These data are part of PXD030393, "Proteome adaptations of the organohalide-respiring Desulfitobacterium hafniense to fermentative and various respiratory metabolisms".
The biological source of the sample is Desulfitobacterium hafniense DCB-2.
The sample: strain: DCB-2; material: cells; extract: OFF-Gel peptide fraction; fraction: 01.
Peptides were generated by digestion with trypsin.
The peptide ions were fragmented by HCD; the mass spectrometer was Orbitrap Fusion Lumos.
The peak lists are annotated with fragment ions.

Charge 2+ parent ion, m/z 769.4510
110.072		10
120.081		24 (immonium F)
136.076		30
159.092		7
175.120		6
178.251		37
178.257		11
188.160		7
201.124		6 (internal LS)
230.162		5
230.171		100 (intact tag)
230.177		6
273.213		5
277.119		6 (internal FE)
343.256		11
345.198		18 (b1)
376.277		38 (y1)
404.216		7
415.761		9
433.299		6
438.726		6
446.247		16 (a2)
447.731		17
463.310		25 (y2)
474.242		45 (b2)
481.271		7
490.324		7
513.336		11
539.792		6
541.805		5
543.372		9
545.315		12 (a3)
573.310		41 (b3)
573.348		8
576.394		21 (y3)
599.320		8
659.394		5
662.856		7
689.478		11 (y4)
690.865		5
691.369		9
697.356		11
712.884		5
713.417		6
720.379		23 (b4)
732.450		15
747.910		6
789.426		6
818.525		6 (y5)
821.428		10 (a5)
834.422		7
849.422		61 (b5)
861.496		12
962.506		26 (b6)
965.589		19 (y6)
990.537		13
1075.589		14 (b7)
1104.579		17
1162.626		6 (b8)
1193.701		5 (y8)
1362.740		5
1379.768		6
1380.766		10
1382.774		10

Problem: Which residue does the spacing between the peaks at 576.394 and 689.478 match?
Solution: Between the peaks lies a gap of 113.084, matching leucine or isoleucine (L/I), for which the residue mass is 113.084.

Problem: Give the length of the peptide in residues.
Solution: Peptide length = 9 residues.

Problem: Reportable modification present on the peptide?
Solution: Yes, report a TMT 6/10/11-plex tag on the N-terminus and a TMT 6/10/11-plex tag on K9.

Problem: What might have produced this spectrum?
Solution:
* (+229.16)-DEVFEILSK(+229.16) (0.99)

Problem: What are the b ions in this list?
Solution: b1, b2, b3, b4, b5, b6, b7 and b8.

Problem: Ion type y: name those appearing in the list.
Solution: y1, y2, y3, y4, y5, y6 and y8.